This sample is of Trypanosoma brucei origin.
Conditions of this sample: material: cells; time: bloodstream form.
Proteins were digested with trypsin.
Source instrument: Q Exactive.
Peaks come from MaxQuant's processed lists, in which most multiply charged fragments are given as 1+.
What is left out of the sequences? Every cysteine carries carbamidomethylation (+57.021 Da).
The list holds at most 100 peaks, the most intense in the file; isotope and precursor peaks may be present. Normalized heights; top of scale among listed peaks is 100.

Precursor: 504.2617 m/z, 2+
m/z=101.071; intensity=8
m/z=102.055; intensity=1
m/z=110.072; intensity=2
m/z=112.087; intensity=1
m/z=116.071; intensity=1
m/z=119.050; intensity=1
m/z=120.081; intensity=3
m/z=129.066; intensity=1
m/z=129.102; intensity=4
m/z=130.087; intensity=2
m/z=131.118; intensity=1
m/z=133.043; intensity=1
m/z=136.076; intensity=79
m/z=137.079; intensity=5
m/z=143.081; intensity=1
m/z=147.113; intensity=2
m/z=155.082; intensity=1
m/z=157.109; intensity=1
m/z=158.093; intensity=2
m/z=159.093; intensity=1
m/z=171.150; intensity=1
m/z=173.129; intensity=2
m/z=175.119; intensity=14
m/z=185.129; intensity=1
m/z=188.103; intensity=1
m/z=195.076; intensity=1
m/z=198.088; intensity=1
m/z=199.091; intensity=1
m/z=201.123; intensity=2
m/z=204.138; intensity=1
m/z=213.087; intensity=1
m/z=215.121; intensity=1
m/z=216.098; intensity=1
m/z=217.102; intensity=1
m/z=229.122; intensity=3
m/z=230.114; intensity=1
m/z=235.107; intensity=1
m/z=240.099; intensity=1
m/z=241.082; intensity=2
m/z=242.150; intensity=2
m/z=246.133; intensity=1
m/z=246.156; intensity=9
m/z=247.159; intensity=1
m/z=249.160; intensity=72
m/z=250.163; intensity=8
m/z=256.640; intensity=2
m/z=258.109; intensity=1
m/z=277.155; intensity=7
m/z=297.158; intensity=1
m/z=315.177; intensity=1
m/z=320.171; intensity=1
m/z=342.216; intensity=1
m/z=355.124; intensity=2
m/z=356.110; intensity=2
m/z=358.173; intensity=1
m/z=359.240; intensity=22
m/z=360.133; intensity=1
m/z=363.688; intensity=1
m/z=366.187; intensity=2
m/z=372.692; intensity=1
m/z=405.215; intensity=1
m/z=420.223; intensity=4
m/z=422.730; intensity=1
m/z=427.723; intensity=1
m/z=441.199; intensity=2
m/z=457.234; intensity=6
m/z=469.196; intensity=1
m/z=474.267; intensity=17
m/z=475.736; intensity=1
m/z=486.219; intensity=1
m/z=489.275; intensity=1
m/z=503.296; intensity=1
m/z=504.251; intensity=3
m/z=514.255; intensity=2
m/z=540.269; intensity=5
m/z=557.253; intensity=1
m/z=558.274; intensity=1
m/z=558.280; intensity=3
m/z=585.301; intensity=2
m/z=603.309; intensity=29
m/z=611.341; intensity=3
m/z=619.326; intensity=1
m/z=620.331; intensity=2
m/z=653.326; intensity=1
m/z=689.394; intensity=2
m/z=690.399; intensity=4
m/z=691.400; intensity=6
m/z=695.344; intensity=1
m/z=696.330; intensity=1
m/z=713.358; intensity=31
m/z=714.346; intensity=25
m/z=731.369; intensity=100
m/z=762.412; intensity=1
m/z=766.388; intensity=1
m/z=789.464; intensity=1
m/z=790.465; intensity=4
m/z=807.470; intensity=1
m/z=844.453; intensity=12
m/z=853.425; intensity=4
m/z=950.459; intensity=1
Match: YIQEDLAR
How sure: 0.99
Modifications: none | Molecular formula: C44H70N12O15 | Mass error: +0.5 ppm | Bonds covered: 7 of 7 | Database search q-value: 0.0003 | Source protein: Calpain, putative cysteine peptidase, Clan CA, family C2, putative (TB927.1.2120, Q4GZ09) | Position in protein: 190-197 | Order not shown by the fragments: none
Peak labels: imm(Q) 101.071 | imm(E) 102.055 | imm(R-NH3) 112.087 | imm(Y) 136.076 | imm(Y) isotope 137.079 | y1-H2O 157.109 | y1-NH3 158.093 | y1 175.119 | int. LA 185.129 | y4-NH3 2+ 229.122 | int. QE-CO 230.114 | int. QE-H2O 240.099 | int. IQ 242.150 | y2 246.156 | y2 isotope 247.159 | a2 249.160 | a2 isotope 250.163 | int. QE 258.109 | b2 277.155 | y3-NH3 342.216 | y3 359.240 | y6 2+ 366.187 | b3 405.215 | y7 2+ 422.730 | y4 474.267 | int. IQED 486.219 | y5-H2O 585.301 | y5 603.309 | y6-H2O 713.358 | y6-NH3 714.346 | y6 731.369 | y7 844.453